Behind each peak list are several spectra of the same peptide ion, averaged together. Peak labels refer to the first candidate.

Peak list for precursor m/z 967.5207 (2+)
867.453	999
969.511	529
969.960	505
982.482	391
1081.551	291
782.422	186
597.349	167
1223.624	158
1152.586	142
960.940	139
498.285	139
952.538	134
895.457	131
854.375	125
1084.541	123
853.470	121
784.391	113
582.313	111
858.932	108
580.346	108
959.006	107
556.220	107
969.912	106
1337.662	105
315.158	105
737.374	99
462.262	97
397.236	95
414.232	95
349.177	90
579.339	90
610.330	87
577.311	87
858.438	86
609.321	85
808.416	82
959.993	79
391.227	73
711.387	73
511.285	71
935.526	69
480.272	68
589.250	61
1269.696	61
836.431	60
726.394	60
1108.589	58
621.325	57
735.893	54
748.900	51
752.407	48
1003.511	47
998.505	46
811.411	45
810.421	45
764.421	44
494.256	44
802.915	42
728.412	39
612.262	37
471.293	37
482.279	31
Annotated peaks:
| m/z | ion |
|---|---|
| 349.177 | y3 +SSR |
| 462.262 | y4 +L |
| 609.321 | y5 +F |
| 737.374 | y6 +Q |
| 808.416 | y7 +A |
| 895.457 | y8 +S |
| 982.482 | y9 +S |
| 1081.551 | y10 +V |
| 1152.586 | y11 +A |
| 1223.624 | y12 +A |
| 1337.662 | y13 +N |
| 867.453 | y17^2 |
| 498.285 | b5 |
| 597.349 | b6 +V |
| 711.387 | b7 +N |
| 782.422 | b8 +A |
| 853.470 | b9 +A |
| 952.538 | b10 +V |
| 810.421 | y16-17^2 |
| 858.438 | y17-18^2 |
| 858.932 | y17-17^2 |
| 480.272 | b5-18 |
| 579.339 | b6-18 |
| 764.421 | b8-18 |
| 836.431 | b9-17 |
| 935.526 | b10-17 |
| 1108.589 | b12-18 |
| 959.006 | precursor-17^2 |
| 397.236 | PSLV internal |
| 414.232 | SLVN internal |
| 511.285 | PSLVN internal |
| 582.313 | PSLVNA internal |
Plausible peptides:
- SLPSLVNAAVSSAQFLSSR, confident
Bonds covered: 13 of 18
Residues the ladder does not order: S1-L2, P3-L5, S17-R19

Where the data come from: Sample organism: Zea mays. Precursor fragmentation: CID.